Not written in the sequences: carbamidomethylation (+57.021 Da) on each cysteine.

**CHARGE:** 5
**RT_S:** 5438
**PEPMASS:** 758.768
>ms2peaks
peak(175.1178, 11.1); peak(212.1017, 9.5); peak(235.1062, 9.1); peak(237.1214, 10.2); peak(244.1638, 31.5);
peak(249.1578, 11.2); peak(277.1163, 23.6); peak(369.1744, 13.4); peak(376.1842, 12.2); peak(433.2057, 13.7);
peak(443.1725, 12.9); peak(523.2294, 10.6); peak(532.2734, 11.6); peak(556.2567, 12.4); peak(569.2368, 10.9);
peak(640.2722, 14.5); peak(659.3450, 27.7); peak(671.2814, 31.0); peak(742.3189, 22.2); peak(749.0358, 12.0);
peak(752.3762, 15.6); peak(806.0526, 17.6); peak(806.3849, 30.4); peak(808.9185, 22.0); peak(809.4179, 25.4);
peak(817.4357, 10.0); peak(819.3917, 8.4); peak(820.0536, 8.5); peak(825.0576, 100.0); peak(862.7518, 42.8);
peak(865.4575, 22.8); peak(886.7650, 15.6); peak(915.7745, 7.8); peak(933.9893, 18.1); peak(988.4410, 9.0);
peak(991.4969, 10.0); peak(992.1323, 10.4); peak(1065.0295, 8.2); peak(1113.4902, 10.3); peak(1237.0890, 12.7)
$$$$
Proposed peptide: GVFEVLATGGDSALGGDDFDHLLADYIREQAGIPDR
Confidence: 90%
PTMs: none | Elemental formula: C166H253N45O57 | Bonds covered: 14 of 35 | Precursor neutral mass: 3788.804 Da
Fragment ions:
  175.1178 y1
  277.1163 FE internal
  376.1842 VFE internal
  433.2057 b4
  532.2734 b5
  659.3450 y11^2
  752.3762 y13^2
  806.0526 y21^3
  806.3849 y21^3 isotope
  808.9185 y14^2
  809.4179 y14^2 isotope
  817.4357 b8
  825.0576 y22^3
  862.7518 y23^3
  865.4575 y15^2
  933.9893 y16^2
  991.4969 y17^2
  1065.0295 y18^2

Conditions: The proteins underwent trypsin digestion. Instrument: Orbitrap Fusion Lumos, HCD.